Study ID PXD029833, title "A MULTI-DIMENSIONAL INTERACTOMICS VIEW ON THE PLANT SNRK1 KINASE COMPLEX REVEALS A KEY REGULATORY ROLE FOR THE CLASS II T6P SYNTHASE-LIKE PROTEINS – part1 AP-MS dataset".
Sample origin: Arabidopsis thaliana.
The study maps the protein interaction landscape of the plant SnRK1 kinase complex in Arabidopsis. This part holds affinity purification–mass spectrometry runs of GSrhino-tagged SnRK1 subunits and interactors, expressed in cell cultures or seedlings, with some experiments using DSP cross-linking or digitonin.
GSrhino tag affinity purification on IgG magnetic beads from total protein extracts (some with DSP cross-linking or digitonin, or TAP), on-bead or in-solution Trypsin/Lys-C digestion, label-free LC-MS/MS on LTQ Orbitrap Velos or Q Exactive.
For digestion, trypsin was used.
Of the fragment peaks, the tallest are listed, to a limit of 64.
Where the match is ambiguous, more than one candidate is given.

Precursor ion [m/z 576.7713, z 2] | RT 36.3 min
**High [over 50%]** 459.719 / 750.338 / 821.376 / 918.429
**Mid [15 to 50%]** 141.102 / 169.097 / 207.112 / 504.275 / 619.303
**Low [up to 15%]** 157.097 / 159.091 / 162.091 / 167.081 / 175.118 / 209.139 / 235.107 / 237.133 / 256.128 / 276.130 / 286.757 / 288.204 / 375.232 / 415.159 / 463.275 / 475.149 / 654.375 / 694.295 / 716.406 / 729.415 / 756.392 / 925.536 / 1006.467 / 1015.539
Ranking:
  FSPAMDETVR 0.99
Calculated monoisotopic mass: 1151.5281 Da
Precursor mass error: -0.1 ppm
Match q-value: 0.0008
Neutral mass: 1151.528 Da
Termini: one end was not made by the enzyme
Peak assignments:
- 821.376: y7
- 918.429: y8
- 750.338: y6
- 459.719: y8²⁺
- 619.303: y5
- 169.097: PA internal
- 504.275: y4
- 141.102: PA-CO internal
- 207.112: a2
- 175.118: y1
- 235.107: b2
- 375.232: y3
- 415.159: PAMD internal
- 256.128: SPA internal